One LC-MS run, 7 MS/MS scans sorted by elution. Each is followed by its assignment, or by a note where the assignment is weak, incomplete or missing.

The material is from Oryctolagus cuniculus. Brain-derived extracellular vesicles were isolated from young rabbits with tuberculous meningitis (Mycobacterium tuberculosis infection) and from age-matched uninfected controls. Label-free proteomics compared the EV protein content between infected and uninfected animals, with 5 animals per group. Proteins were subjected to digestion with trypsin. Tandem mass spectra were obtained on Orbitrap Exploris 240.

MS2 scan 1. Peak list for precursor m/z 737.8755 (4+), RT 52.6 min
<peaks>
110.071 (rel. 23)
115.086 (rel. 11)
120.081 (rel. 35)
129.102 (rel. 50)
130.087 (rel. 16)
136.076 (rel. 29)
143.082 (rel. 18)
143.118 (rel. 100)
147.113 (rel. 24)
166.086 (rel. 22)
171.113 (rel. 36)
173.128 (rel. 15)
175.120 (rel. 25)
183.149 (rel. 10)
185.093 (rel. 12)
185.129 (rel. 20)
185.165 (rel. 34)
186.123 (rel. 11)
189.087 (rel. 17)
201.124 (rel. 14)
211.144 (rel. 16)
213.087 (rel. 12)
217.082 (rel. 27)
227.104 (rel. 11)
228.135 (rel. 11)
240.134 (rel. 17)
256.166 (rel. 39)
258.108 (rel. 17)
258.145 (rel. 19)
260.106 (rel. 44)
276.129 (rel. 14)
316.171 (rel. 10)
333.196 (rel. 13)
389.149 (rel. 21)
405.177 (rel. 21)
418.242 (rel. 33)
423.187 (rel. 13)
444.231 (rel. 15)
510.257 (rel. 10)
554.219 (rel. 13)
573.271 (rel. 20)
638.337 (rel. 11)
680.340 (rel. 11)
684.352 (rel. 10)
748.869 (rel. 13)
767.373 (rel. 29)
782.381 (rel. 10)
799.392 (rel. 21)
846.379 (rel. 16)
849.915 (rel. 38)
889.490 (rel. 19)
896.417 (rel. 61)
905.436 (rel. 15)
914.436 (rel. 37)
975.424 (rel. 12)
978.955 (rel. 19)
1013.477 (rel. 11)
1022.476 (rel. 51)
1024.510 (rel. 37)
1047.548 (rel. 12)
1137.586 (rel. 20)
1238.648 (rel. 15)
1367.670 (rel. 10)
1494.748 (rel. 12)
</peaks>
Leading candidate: AALVGGTTMVM[Oxidation]GHVLPDKETSLVDAYEK
Conf.: low
Ions assigned:
<peaks>
110.071 (rel. 23) = Imm-H
115.086 (rel. 11) = a2
120.081 (rel. 35) = ?
129.102 (rel. 50) = y1-H2O
130.087 (rel. 16) = y1-NH3
136.076 (rel. 29) = Imm-Y
143.082 (rel. 18) = b2
143.118 (rel. 100) = ?
147.113 (rel. 24) = y1
166.086 (rel. 22) = ?
171.113 (rel. 36) = ?
173.128 (rel. 15) = ?
175.120 (rel. 25) = ?
183.149 (rel. 10) = ?
185.093 (rel. 12) = ?
185.129 (rel. 20) = ?
185.165 (rel. 34) = ?
186.123 (rel. 11) = ?
189.087 (rel. 17) = ?
201.124 (rel. 14) = ?
211.144 (rel. 16) = ?
213.087 (rel. 12) = ?
217.082 (rel. 27) = ?
227.104 (rel. 11) = ?
228.135 (rel. 11) = ?
240.134 (rel. 17) = ?
256.166 (rel. 39) = b3
258.108 (rel. 17) = ?
258.145 (rel. 19) = y2-H2O
260.106 (rel. 44) = ?
276.129 (rel. 14) = ?
316.171 (rel. 10) = ?
333.196 (rel. 13) = ?
389.149 (rel. 21) = ?
405.177 (rel. 21) = ?
418.242 (rel. 33) = ?
423.187 (rel. 13) = ?
444.231 (rel. 15) = ?
510.257 (rel. 10) = y4
554.219 (rel. 13) = ?
573.271 (rel. 20) = ?
638.337 (rel. 11) = ?
680.340 (rel. 11) = ?
684.352 (rel. 10) = ?
748.869 (rel. 13) = ?
767.373 (rel. 29) = ?
782.381 (rel. 10) = ?
799.392 (rel. 21) = ?
846.379 (rel. 16) = ?
849.915 (rel. 38) = ?
889.490 (rel. 19) = ?
896.417 (rel. 61) = ?
905.436 (rel. 15) = ?
914.436 (rel. 37) = ?
975.424 (rel. 12) = ?
978.955 (rel. 19) = ?
1013.477 (rel. 11) = ?
1022.476 (rel. 51) = ?
1024.510 (rel. 37) = y18^2
1047.548 (rel. 12) = ?
1137.586 (rel. 20) = ?
1238.648 (rel. 15) = ?
1367.670 (rel. 10) = ?
1494.748 (rel. 12) = y13
</peaks>
Looks chimeric with: GLSEETTEETLKESFDGSVR, 3+, precursor 738.68. Ions: 171.113 -> b2; 175.120 -> y1; 418.242 -> y4; 680.340 -> y6; 767.373 -> y7; 896.417 -> y8; 1137.586 -> y10; 1238.648 -> y11

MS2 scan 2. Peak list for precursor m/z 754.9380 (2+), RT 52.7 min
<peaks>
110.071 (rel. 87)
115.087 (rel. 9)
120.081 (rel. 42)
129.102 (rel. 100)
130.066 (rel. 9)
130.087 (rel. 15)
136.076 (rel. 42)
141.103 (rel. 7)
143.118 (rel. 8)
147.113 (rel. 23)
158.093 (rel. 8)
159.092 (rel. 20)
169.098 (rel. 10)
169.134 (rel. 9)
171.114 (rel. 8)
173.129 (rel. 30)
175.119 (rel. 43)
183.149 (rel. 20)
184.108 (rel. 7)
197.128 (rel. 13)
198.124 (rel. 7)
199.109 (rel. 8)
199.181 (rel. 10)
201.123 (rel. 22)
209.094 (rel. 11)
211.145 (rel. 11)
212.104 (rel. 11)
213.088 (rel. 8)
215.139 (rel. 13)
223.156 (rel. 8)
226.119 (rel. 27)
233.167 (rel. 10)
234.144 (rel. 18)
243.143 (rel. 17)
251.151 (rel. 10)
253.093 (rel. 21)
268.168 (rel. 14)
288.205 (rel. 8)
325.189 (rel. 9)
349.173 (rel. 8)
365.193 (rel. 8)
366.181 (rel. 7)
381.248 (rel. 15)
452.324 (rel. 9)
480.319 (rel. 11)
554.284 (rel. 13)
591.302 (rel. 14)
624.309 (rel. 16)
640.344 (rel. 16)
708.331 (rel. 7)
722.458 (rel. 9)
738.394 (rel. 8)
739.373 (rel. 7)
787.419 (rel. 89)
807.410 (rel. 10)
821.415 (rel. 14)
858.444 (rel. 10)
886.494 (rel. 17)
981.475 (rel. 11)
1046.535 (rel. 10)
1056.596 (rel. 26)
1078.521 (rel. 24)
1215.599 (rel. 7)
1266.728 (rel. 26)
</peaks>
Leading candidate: KNPLGLVPVLEDSK
Conf.: high
Ions assigned:
<peaks>
110.071 (rel. 87) = ?
115.087 (rel. 9) = ?
120.081 (rel. 42) = ?
129.102 (rel. 100) = y1-H2O
130.066 (rel. 9) = ?
130.087 (rel. 15) = y1-NH3
136.076 (rel. 42) = ?
141.103 (rel. 7) = ?
143.118 (rel. 8) = ?
147.113 (rel. 23) = y1
158.093 (rel. 8) = ?
159.092 (rel. 20) = ?
169.098 (rel. 10) = ?
169.134 (rel. 9) = ?
171.114 (rel. 8) = ?
173.129 (rel. 30) = ?
175.119 (rel. 43) = ?
183.149 (rel. 20) = ?
184.108 (rel. 7) = ?
197.128 (rel. 13) = ?
198.124 (rel. 7) = ?
199.109 (rel. 8) = ?
199.181 (rel. 10) = ?
201.123 (rel. 22) = ?
209.094 (rel. 11) = ?
211.145 (rel. 11) = ?
212.104 (rel. 11) = ?
213.088 (rel. 8) = ?
215.139 (rel. 13) = ?
223.156 (rel. 8) = ?
226.119 (rel. 27) = b2-NH3
233.167 (rel. 10) = ?
234.144 (rel. 18) = y2
243.143 (rel. 17) = b2
251.151 (rel. 10) = ?
253.093 (rel. 21) = ?
268.168 (rel. 14) = PLG internal
288.205 (rel. 8) = ?
325.189 (rel. 9) = NPL internal
349.173 (rel. 8) = y3
365.193 (rel. 8) = ?
366.181 (rel. 7) = ?
381.248 (rel. 15) = PLGL internal
452.324 (rel. 9) = ?
480.319 (rel. 11) = PLGLV internal
554.284 (rel. 13) = PVLED internal
591.302 (rel. 14) = y5
624.309 (rel. 16) = ?
640.344 (rel. 16) = ?
708.331 (rel. 7) = ?
722.458 (rel. 9) = b7
738.394 (rel. 8) = ?
739.373 (rel. 7) = ?
787.419 (rel. 89) = y7
807.410 (rel. 10) = ?
821.415 (rel. 14) = ?
858.444 (rel. 10) = ?
886.494 (rel. 17) = y8
981.475 (rel. 11) = ?
1046.535 (rel. 10) = ?
1056.596 (rel. 26) = y10
1078.521 (rel. 24) = ?
1215.599 (rel. 7) = ?
1266.728 (rel. 26) = y12
</peaks>

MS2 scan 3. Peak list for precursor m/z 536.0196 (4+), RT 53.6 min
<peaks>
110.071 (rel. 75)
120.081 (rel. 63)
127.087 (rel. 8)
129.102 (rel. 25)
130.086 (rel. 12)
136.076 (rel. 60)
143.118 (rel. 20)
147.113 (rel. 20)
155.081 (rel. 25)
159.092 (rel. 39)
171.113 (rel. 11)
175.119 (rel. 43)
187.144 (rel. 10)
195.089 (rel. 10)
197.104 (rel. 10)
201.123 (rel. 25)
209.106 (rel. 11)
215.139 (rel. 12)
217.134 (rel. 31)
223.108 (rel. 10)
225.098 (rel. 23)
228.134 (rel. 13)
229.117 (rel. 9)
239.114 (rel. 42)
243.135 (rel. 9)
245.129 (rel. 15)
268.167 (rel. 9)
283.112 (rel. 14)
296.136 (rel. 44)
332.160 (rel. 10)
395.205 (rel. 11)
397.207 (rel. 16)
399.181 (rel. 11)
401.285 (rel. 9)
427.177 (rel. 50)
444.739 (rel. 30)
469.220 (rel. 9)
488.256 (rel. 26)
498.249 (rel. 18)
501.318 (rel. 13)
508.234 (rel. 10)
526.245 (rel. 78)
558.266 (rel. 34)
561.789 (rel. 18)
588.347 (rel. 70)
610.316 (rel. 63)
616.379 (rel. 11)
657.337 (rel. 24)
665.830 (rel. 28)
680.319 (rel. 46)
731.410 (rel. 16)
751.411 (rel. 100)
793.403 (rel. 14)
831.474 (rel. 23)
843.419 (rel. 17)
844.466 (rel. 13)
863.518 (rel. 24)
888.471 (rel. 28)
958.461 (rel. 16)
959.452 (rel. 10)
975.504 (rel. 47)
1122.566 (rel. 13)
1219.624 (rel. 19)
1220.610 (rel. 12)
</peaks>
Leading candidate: THGMVPGLEPFSHYSLNVR
Conf.: high
Ions assigned:
<peaks>
110.071 (rel. 75) = Imm-H
120.081 (rel. 63) = Imm-F
127.087 (rel. 8) = PG-CO internal
129.102 (rel. 25) = ?
130.086 (rel. 12) = ?
136.076 (rel. 60) = Imm-Y
143.118 (rel. 20) = GL-CO internal
147.113 (rel. 20) = ?
155.081 (rel. 25) = PG internal
159.092 (rel. 39) = ?
171.113 (rel. 11) = GL internal
175.119 (rel. 43) = y1
187.144 (rel. 10) = ?
195.089 (rel. 10) = HG internal
197.104 (rel. 10) = SH-CO internal
201.123 (rel. 25) = SL internal
209.106 (rel. 11) = ?
215.139 (rel. 12) = LE-CO internal
217.134 (rel. 31) = PF-CO internal
223.108 (rel. 10) = ?
225.098 (rel. 23) = SH internal
228.134 (rel. 13) = LN internal
229.117 (rel. 9) = ?
239.114 (rel. 42) = b2
243.135 (rel. 9) = LE internal
245.129 (rel. 15) = PF internal
268.167 (rel. 9) = PGL internal
283.112 (rel. 14) = ?
296.136 (rel. 44) = b3
332.160 (rel. 10) = PFS internal
395.205 (rel. 11) = ?
397.207 (rel. 16) = b8^2
399.181 (rel. 11) = a4
401.285 (rel. 9) = ?
427.177 (rel. 50) = b4
444.739 (rel. 30) = y7^2
469.220 (rel. 9) = PFSH internal
488.256 (rel. 26) = y8^2
498.249 (rel. 18) = a5
501.318 (rel. 13) = y4
508.234 (rel. 10) = b5-H2O
526.245 (rel. 78) = b5
558.266 (rel. 34) = ?
561.789 (rel. 18) = y9^2
588.347 (rel. 70) = y5
610.316 (rel. 63) = y10^2
616.379 (rel. 11) = ?
657.337 (rel. 24) = ?
665.830 (rel. 28) = y11-H2O^2
680.319 (rel. 46) = b7
731.410 (rel. 16) = ?
751.411 (rel. 100) = y6
793.403 (rel. 14) = b8
831.474 (rel. 23) = ?
843.419 (rel. 17) = ?
844.466 (rel. 13) = ?
863.518 (rel. 24) = ?
888.471 (rel. 28) = y7
958.461 (rel. 16) = ?
959.452 (rel. 10) = ?
975.504 (rel. 47) = y8
1122.566 (rel. 13) = y9
1219.624 (rel. 19) = y10
1220.610 (rel. 12) = ?
</peaks>

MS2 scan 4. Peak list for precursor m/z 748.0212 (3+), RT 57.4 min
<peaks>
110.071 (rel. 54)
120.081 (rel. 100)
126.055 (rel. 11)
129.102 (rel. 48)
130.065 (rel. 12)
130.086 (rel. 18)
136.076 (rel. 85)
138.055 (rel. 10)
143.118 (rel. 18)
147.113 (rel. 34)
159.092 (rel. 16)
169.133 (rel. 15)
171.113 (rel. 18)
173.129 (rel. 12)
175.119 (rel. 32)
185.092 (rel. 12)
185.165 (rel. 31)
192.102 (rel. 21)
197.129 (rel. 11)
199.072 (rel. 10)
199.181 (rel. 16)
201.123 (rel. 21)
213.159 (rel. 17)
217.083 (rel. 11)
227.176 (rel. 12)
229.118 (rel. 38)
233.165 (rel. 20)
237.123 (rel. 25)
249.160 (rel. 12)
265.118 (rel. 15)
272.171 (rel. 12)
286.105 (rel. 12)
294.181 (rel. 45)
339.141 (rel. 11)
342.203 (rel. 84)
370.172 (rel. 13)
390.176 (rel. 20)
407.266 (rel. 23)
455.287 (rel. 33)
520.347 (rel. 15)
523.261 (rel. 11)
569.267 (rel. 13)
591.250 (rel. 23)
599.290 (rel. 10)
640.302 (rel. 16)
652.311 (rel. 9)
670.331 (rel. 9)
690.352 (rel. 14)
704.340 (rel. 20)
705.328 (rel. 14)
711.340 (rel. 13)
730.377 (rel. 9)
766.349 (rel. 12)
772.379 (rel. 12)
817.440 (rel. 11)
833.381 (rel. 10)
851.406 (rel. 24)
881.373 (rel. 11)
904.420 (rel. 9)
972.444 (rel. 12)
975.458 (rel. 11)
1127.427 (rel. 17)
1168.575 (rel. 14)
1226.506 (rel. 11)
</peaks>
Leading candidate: YTPSGQAGAAASESLFISNHAY
Conf.: fairly high
Ions assigned:
<peaks>
110.071 (rel. 54) = Imm-H
120.081 (rel. 100) = Imm-F
126.055 (rel. 11) = ?
129.102 (rel. 48) = ?
130.065 (rel. 12) = ?
130.086 (rel. 18) = ?
136.076 (rel. 85) = Imm-Y
138.055 (rel. 10) = ?
143.118 (rel. 18) = ?
147.113 (rel. 34) = ?
159.092 (rel. 16) = ?
169.133 (rel. 15) = ?
171.113 (rel. 18) = ?
173.129 (rel. 12) = ?
175.119 (rel. 32) = ?
185.092 (rel. 12) = ?
185.165 (rel. 31) = ?
192.102 (rel. 21) = ?
197.129 (rel. 11) = ?
199.072 (rel. 10) = ?
199.181 (rel. 16) = ?
201.123 (rel. 21) = ?
213.159 (rel. 17) = ?
217.083 (rel. 11) = ?
227.176 (rel. 12) = ?
229.118 (rel. 38) = ?
233.165 (rel. 20) = ?
237.123 (rel. 25) = a2
249.160 (rel. 12) = ?
265.118 (rel. 15) = b2
272.171 (rel. 12) = ?
286.105 (rel. 12) = ?
294.181 (rel. 45) = ?
339.141 (rel. 11) = SNH internal
342.203 (rel. 84) = ?
370.172 (rel. 13) = PSGQ internal
390.176 (rel. 20) = y3
407.266 (rel. 23) = ?
455.287 (rel. 33) = ?
520.347 (rel. 15) = ?
523.261 (rel. 11) = ?
569.267 (rel. 13) = ?
591.250 (rel. 23) = y5
599.290 (rel. 10) = ?
640.302 (rel. 16) = ?
652.311 (rel. 9) = ?
670.331 (rel. 9) = ?
690.352 (rel. 14) = ?
704.340 (rel. 20) = y6
705.328 (rel. 14) = b7
711.340 (rel. 13) = ?
730.377 (rel. 9) = ?
766.349 (rel. 12) = ?
772.379 (rel. 12) = ?
817.440 (rel. 11) = ?
833.381 (rel. 10) = b9
851.406 (rel. 24) = y7
881.373 (rel. 11) = ?
904.420 (rel. 9) = b10
972.444 (rel. 12) = ?
975.458 (rel. 11) = b11
1127.427 (rel. 17) = ?
1168.575 (rel. 14) = ?
1226.506 (rel. 11) = ?
</peaks>

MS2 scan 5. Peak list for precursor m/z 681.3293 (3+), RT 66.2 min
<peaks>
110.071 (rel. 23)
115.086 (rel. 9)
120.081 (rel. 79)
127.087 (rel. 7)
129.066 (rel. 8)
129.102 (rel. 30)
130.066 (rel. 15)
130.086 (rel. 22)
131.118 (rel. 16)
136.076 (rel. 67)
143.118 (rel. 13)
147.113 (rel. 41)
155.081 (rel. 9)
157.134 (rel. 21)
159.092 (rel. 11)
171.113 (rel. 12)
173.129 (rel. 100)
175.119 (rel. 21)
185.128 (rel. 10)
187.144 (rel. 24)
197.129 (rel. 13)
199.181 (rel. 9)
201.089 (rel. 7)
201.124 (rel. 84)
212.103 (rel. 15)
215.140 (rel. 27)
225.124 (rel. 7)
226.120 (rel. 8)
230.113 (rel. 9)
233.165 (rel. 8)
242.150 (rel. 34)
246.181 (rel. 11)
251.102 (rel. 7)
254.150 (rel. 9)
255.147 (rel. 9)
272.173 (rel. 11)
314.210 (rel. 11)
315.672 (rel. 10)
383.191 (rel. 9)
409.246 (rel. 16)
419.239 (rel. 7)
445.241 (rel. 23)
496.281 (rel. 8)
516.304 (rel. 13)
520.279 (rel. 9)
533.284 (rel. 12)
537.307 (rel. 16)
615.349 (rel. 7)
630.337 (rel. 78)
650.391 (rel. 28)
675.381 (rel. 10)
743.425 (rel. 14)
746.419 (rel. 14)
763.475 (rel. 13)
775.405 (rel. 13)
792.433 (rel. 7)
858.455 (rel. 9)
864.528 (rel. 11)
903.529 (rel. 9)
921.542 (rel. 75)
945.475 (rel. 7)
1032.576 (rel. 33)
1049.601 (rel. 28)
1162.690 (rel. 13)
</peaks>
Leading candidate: LTETQVFDYSDIPNFPR
Conf.: fairly high
Ions assigned:
<peaks>
110.071 (rel. 23) = ?
115.086 (rel. 9) = ?
120.081 (rel. 79) = Imm-F
127.087 (rel. 7) = ?
129.066 (rel. 8) = ?
129.102 (rel. 30) = ?
130.066 (rel. 15) = ?
130.086 (rel. 22) = ?
131.118 (rel. 16) = ?
136.076 (rel. 67) = Imm-Y
143.118 (rel. 13) = ?
147.113 (rel. 41) = ?
155.081 (rel. 9) = ?
157.134 (rel. 21) = ?
159.092 (rel. 11) = ?
171.113 (rel. 12) = ?
173.129 (rel. 100) = ?
175.119 (rel. 21) = y1
185.128 (rel. 10) = ?
187.144 (rel. 24) = a2
197.129 (rel. 13) = b2-H2O
199.181 (rel. 9) = ?
201.089 (rel. 7) = ?
201.124 (rel. 84) = ?
212.103 (rel. 15) = ?
215.140 (rel. 27) = b2
225.124 (rel. 7) = ?
226.120 (rel. 8) = ?
230.113 (rel. 9) = ?
233.165 (rel. 8) = ?
242.150 (rel. 34) = ?
246.181 (rel. 11) = ?
251.102 (rel. 7) = ?
254.150 (rel. 9) = ?
255.147 (rel. 9) = y2-NH3
272.173 (rel. 11) = y2
314.210 (rel. 11) = ?
315.672 (rel. 10) = y5^2
383.191 (rel. 9) = ?
409.246 (rel. 16) = ?
419.239 (rel. 7) = y3
445.241 (rel. 23) = ?
496.281 (rel. 8) = ?
516.304 (rel. 13) = ?
520.279 (rel. 9) = ?
533.284 (rel. 12) = y4
537.307 (rel. 16) = ?
615.349 (rel. 7) = ?
630.337 (rel. 78) = y5
650.391 (rel. 28) = ?
675.381 (rel. 10) = ?
743.425 (rel. 14) = y6
746.419 (rel. 14) = ?
763.475 (rel. 13) = ?
775.405 (rel. 13) = ?
792.433 (rel. 7) = ?
858.455 (rel. 9) = y7
864.528 (rel. 11) = ?
903.529 (rel. 9) = ?
921.542 (rel. 75) = ?
945.475 (rel. 7) = y8
1032.576 (rel. 33) = ?
1049.601 (rel. 28) = ?
1162.690 (rel. 13) = ?
</peaks>
Looks chimeric with: SLLQGTILQYVK, 2+, precursor 681.90. Ions: 147.113 -> y1; 201.124 -> b2; 246.181 -> y2; 314.210 -> b3; 409.246 -> y3; 537.307 -> y4; 650.391 -> y5; 763.475 -> y6; 921.542 -> y8; 1049.601 -> y9; 1162.690 -> y10

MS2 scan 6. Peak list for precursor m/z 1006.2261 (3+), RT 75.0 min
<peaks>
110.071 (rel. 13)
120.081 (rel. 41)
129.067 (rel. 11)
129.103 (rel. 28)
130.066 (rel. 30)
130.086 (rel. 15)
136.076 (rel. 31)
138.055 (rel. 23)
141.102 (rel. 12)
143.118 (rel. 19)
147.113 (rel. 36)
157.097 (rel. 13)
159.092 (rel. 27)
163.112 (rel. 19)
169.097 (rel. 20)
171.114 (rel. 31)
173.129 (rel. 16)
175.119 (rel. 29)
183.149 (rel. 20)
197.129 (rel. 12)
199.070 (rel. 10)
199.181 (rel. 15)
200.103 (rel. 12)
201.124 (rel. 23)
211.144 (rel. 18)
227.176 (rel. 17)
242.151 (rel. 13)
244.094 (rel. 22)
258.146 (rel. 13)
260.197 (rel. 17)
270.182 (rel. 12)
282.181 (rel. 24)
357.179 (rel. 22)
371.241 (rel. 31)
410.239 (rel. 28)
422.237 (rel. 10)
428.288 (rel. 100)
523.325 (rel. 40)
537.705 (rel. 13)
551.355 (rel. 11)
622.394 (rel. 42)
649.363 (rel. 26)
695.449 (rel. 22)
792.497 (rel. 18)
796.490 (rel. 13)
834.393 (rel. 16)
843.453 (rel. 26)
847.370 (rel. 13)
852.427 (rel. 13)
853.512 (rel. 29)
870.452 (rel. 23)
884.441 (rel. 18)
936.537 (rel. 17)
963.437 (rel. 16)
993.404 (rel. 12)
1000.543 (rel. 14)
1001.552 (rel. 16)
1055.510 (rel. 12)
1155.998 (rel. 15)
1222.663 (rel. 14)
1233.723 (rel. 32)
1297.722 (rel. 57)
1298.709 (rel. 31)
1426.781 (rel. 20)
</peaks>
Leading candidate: GLVPLAQIVSWAQAGVEPSIM[Oxidation]GTGPIPAIK
Conf.: fairly high
Ions assigned:
<peaks>
110.071 (rel. 13) = ?
120.081 (rel. 41) = ?
129.067 (rel. 11) = ?
129.103 (rel. 28) = y1-H2O
130.066 (rel. 30) = ?
130.086 (rel. 15) = y1-NH3
136.076 (rel. 31) = ?
138.055 (rel. 23) = ?
141.102 (rel. 12) = ?
143.118 (rel. 19) = a2
147.113 (rel. 36) = y1
157.097 (rel. 13) = ?
159.092 (rel. 27) = Imm-W
163.112 (rel. 19) = ?
169.097 (rel. 20) = ?
171.114 (rel. 31) = b2
173.129 (rel. 16) = ?
175.119 (rel. 29) = ?
183.149 (rel. 20) = ?
197.129 (rel. 12) = ?
199.070 (rel. 10) = ?
199.181 (rel. 15) = ?
200.103 (rel. 12) = ?
201.124 (rel. 23) = ?
211.144 (rel. 18) = ?
227.176 (rel. 17) = ?
242.151 (rel. 13) = ?
244.094 (rel. 22) = ?
258.146 (rel. 13) = ?
260.197 (rel. 17) = y2
270.182 (rel. 12) = b3
282.181 (rel. 24) = PLA internal
357.179 (rel. 22) = AGVE internal
371.241 (rel. 31) = ?
410.239 (rel. 28) = PLAQ internal
422.237 (rel. 10) = ?
428.288 (rel. 100) = y4
523.325 (rel. 40) = PLAQI internal
537.705 (rel. 13) = ?
551.355 (rel. 11) = b6
622.394 (rel. 42) = PLAQIV internal
649.363 (rel. 26) = y13^2
695.449 (rel. 22) = y7
792.497 (rel. 18) = b8
796.490 (rel. 13) = y8
834.393 (rel. 16) = ?
843.453 (rel. 26) = ?
847.370 (rel. 13) = ?
852.427 (rel. 13) = ?
853.512 (rel. 29) = y9
870.452 (rel. 23) = ?
884.441 (rel. 18) = ?
936.537 (rel. 17) = ?
963.437 (rel. 16) = ?
993.404 (rel. 12) = ?
1000.543 (rel. 14) = y10
1001.552 (rel. 16) = y10 isotope
1055.510 (rel. 12) = ?
1155.998 (rel. 15) = ?
1222.663 (rel. 14) = ?
1233.723 (rel. 32) = y13-CH4SO
1297.722 (rel. 57) = y13
1298.709 (rel. 31) = ?
1426.781 (rel. 20) = y14
</peaks>

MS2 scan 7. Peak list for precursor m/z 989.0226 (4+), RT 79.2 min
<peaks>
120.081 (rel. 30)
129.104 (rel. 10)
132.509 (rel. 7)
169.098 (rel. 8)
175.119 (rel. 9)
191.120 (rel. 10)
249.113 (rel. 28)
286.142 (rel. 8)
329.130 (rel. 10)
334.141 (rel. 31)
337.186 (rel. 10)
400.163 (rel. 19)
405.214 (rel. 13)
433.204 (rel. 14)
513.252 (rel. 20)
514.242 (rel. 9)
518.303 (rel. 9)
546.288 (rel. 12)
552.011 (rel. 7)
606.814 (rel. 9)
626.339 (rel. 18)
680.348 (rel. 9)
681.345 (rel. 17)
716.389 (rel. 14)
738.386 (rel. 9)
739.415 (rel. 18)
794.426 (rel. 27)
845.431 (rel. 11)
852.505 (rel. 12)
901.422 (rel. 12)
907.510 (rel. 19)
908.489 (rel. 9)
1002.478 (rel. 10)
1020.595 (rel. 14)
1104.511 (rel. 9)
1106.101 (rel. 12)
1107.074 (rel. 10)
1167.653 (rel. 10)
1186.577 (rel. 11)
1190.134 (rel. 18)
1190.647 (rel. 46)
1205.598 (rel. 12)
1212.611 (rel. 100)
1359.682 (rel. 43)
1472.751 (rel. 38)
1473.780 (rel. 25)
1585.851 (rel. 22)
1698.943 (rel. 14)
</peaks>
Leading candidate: FADVLGLEEETLGTVPAPAC[Carbamidomethyl]ALLLLFPLTAQHENFR
Conf.: fairly high
Ions assigned:
<peaks>
120.081 (rel. 30) = Imm-F
129.104 (rel. 10) = ?
132.509 (rel. 7) = ?
169.098 (rel. 8) = PA internal
175.119 (rel. 9) = y1
191.120 (rel. 10) = a2
249.113 (rel. 28) = ?
286.142 (rel. 8) = ADV internal
329.130 (rel. 10) = PAC[Carbamidomethyl] internal
334.141 (rel. 31) = b3
337.186 (rel. 10) = PAPA internal
400.163 (rel. 19) = APAC[Carbamidomethyl] internal
405.214 (rel. 13) = a4
433.204 (rel. 14) = b4
513.252 (rel. 20) = PAC[Carbamidomethyl]AL internal
514.242 (rel. 9) = ?
518.303 (rel. 9) = ?
546.288 (rel. 12) = b5
552.011 (rel. 7) = ?
606.814 (rel. 9) = y10^2
626.339 (rel. 18) = ?
680.348 (rel. 9) = y11^2
681.345 (rel. 17) = ?
716.389 (rel. 14) = b7
738.386 (rel. 9) = ?
739.415 (rel. 18) = ?
794.426 (rel. 27) = ?
845.431 (rel. 11) = b8
852.505 (rel. 12) = ?
901.422 (rel. 12) = y7
907.510 (rel. 19) = ?
908.489 (rel. 9) = ?
1002.478 (rel. 10) = y8
1020.595 (rel. 14) = ?
1104.511 (rel. 9) = ?
1106.101 (rel. 12) = y19^2
1107.074 (rel. 10) = ?
1167.653 (rel. 10) = ?
1186.577 (rel. 11) = b11-H2O
1190.134 (rel. 18) = y21^2
1190.647 (rel. 46) = ?
1205.598 (rel. 12) = ?
1212.611 (rel. 100) = y10
1359.682 (rel. 43) = y11
1472.751 (rel. 38) = y12
1473.780 (rel. 25) = ?
1585.851 (rel. 22) = y13
1698.943 (rel. 14) = y14
</peaks>